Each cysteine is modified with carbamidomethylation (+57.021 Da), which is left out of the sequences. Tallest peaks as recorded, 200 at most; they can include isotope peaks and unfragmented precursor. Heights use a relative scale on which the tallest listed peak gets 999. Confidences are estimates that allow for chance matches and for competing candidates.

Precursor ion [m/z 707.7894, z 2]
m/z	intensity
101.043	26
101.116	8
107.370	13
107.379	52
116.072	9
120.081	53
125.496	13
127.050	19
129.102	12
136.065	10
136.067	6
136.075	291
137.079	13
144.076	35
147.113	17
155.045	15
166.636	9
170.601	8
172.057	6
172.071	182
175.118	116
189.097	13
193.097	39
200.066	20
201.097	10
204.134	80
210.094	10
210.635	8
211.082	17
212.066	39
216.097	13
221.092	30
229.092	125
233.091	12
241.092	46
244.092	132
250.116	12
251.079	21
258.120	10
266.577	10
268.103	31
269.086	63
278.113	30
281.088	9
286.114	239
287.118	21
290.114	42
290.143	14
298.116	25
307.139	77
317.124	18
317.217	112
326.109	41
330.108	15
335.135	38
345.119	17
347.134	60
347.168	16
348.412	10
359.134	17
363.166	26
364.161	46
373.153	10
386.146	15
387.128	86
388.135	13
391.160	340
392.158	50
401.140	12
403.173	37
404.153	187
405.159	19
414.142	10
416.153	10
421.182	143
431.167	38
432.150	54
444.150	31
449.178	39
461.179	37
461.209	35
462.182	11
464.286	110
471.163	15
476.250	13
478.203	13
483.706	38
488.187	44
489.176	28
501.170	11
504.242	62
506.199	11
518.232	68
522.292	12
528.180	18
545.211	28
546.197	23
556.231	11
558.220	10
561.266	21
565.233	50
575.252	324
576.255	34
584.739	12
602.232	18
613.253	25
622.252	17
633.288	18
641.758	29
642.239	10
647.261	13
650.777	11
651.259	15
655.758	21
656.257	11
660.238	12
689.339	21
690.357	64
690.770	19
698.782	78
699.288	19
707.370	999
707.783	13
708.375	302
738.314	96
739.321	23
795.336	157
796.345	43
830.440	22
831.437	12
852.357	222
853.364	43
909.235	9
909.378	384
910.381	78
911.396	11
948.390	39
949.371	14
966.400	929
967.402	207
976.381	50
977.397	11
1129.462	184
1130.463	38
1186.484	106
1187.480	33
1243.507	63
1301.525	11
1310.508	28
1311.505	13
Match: NGGGYGGGGYGGGGGDR, 0.99
Elemental formula: C56H79N21O23 | Calculated monoisotopic mass: 1413.5658 Da | Precursor error: -1.1 ppm | Share of listed intensity explained: 57% | Bonds covered: 14 of 16 | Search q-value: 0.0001 | Observed mass: 1413.564 Da
What each peak is:
175.12	y1
290.14	y2
347.17	y3
461.21	y5
518.23	y6
575.25	y7
738.31	y8
795.34	y9
852.36	y10
909.38	y11
966.40	y12
483.71	y12(2+)
1129.46	y13
565.23	y13(2+)
1186.48	y14
1243.51	y15
622.25	y15(2+)
172.07	b2
229.09	b3
286.11	b4
449.18	b5
506.20	b6
558.22	y7-NH3
948.39	y12-H2O
949.37	y12-NH3
556.23	y13-H2O(2+)
584.74	y14-H2O(2+)
613.25	y15-H2O(2+)
641.76	y16-H2O(2+)
155.05	b2-NH3
211.08	b3-H2O
212.07	b3-NH3
268.10	b4-H2O
269.09	b4-NH3
431.17	b5-H2O
432.15	b5-NH3
488.19	b6-H2O
489.18	b6-NH3
545.21	b7-H2O
546.20	b7-NH3
602.23	b8-H2O
660.24	b9-NH3
144.08	a2
201.10	a3
258.12	a4
421.18	a5
478.20	a6
698.78	p-H2O(2+)
193.10	internal-GY-CO
221.09	internal-GY
278.11	internal-GGY
335.14	internal-GGGY
136.08	immonium Y
137.08	immonium Y isotope
287.12	b4 isotope
576.26	y7 isotope
699.29	p-H2O(2+) isotope
739.32	y8 isotope
796.35	y9 isotope
853.36	y10 isotope
910.38	y11 isotope
967.40	y12 isotope
1130.46	y13 isotope
1187.48	y14 isotope

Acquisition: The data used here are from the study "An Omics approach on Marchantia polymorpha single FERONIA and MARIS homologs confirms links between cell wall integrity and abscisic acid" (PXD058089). The sample analysed here came from Marchantia polymorpha. The sample: run type: fraction series; material: thallus with rhizoids; pooled conditions: Tak-1, Tak-2, Mpfer-1, Mpmri-1; extract: strong cation exchange fractionation; fraction: SCX fraction 5. For digestion, trypsin was used. Instrument used: Q Exactive Plus. Fragmentation used: HCD.